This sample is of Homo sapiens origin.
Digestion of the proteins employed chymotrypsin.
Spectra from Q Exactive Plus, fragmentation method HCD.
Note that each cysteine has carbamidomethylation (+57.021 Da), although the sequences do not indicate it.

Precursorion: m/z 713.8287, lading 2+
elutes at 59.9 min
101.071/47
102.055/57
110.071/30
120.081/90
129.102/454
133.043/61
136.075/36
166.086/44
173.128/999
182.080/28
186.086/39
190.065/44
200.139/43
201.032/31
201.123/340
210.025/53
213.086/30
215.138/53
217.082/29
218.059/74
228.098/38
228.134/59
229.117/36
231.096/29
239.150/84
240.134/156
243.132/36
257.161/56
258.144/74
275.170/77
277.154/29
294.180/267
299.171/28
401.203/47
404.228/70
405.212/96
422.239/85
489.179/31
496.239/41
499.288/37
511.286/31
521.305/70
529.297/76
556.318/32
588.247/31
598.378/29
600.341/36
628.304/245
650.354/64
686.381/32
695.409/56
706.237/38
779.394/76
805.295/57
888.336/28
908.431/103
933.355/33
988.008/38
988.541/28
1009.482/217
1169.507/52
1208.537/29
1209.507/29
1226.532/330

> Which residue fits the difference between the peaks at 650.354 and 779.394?
Delta = 129.040; match: glutamate (E) (residue mass 129.043).

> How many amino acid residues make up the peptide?
12 amino acid residues.

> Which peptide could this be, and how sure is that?
1. SLGCTEEEVQKF (99%)

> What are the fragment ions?
y1 +F	166.086
y2 +K	294.180
y3 +Q	422.239
y4 +V	521.305
y5 +E	650.354
y6 +E	779.394
y7 +E	908.431
y8 +T	1009.482
y9 +C	1169.507
y10 +G	1226.532
b2 +SL	201.123
b3 +G	258.144
y2-17	277.154
y3-18	404.228
y3-17	405.212
y8-18^2	496.239
y10-17	1209.507
b3-18	240.134
b8-18	888.336
a2	173.128
internal GC-28	190.065
internal VQ-28	200.139
internal TE-18	213.086
internal GC	218.059
internal VQ	228.134
internal EV	229.117
internal TE	231.096
internal QK	257.161
internal TEEE	489.179
imm Q	101.071
imm E	102.055
imm F	120.081
imm C(cam)	133.043

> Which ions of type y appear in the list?
y1, y2, y3, y4, y5, y6, y7, y8, y9 and y10.

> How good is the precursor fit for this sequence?
The computed m/z is 713.8296; the error is therefore -1.2 ppm.

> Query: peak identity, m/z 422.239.
m/z 422.239, ion y3, the last 3 residues (QKF), charge 1+.

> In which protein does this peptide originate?
Transcription termination factor 1, mitochondrial (MTERF1, Q99551), residues 302 to 313.